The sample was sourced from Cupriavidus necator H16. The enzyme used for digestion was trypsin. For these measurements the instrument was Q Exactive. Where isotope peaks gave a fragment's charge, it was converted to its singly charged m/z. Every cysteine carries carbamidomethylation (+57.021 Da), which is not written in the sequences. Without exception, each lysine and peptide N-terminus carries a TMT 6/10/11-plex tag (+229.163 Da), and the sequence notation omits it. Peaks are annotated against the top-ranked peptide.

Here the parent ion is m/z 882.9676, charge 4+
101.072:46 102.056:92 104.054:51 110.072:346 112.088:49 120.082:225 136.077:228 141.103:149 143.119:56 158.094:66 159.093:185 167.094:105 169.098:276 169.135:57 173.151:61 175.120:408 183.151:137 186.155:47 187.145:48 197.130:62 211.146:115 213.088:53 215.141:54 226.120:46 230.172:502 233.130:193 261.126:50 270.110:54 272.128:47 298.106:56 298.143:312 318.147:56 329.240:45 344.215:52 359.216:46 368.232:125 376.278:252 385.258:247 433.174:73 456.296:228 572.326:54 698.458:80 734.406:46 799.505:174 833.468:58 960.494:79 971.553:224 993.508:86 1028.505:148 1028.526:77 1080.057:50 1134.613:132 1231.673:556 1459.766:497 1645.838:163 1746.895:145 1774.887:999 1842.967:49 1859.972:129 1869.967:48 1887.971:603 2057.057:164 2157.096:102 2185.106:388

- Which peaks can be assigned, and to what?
  E immonium at 102.056 | R-17 immonium at 112.088 | Y immonium at 136.077 | int PA-28 at 141.103 | y1-17 at 158.094 | W immonium at 159.093 | int PA at 169.098 | int VP-28 at 169.135 | y1 at 175.120 | int LP-28 at 183.151 | int TL-28 at 187.145 | int VP at 197.130 | int LP at 211.146 | int TL at 215.141 | cleaved tag at 230.172 | int PY-28 at 233.130 | int PY at 261.126 | int PAE at 298.143 | int PYG at 318.147 | b1 at 344.215 | y3-17 at 368.232 | y3 at 385.258 | int PYGD at 433.174 | y6 at 698.458 | y7 at 799.505 | y9 at 971.553 | b16^2 at 1028.526 | y10 at 1134.613 | y11 at 1231.673 | b11 at 1459.766 | b12 at 1645.838 | a13 at 1746.895 | b13 at 1774.887 | a14 at 1859.972 | b14-18 at 1869.967 | b14 at 1887.971 | a17 at 2157.096 | b17 at 2185.106

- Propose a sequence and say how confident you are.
  NTGTLTLEREDWELPAELPYGDTTLVPLR
Confidence: confident

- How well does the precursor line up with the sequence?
  The theoretical m/z is 882.9660, which gives an error of +1.8 ppm.

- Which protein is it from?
  Dihydroorotase (pyrC, Q0KEE2), residues 306 to 334.

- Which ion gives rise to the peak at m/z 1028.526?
  The signal at m/z 1028.526 corresponds to b16^2, namely the first 16 residues (NTGTLTLEREDWELPA), charge 2+.

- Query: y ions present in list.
  y1, y3, y6, y7, y9, y10 and y11.